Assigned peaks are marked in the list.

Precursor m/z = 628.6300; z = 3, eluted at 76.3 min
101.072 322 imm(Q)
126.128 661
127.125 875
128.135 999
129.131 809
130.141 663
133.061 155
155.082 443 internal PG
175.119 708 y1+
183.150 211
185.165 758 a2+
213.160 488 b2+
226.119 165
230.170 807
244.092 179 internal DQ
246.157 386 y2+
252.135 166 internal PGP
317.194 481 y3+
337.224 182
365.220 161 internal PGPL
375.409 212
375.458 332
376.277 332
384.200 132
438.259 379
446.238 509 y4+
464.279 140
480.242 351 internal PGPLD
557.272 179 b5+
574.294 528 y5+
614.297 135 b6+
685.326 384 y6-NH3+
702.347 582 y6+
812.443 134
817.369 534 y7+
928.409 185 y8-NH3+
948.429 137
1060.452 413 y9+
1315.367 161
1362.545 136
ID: LVSC(cam)PGPLDQDQQEAAR (0.90)
PTMs: carbamidomethylation on C4
Monoisotopic mass: 1882.8843 Da
Error: -8.6 ppm
Share of listed intensity explained: 51%
Bonds covered: 11 of 16
From protein: Mesothelin (MSLN, Q13421)
Stretches of unproven order: L1-V2, S3-P5, P7-L8, D9-Q10

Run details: Sample species: Homo sapiens. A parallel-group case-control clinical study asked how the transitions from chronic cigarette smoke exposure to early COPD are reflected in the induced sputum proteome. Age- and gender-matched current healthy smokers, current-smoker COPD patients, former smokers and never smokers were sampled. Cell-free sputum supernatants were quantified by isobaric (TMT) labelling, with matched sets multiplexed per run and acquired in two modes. Sample details: material: induced sputum supernatant. Proteolytic enzyme: trypsin. Method used for fragmentation: HCD.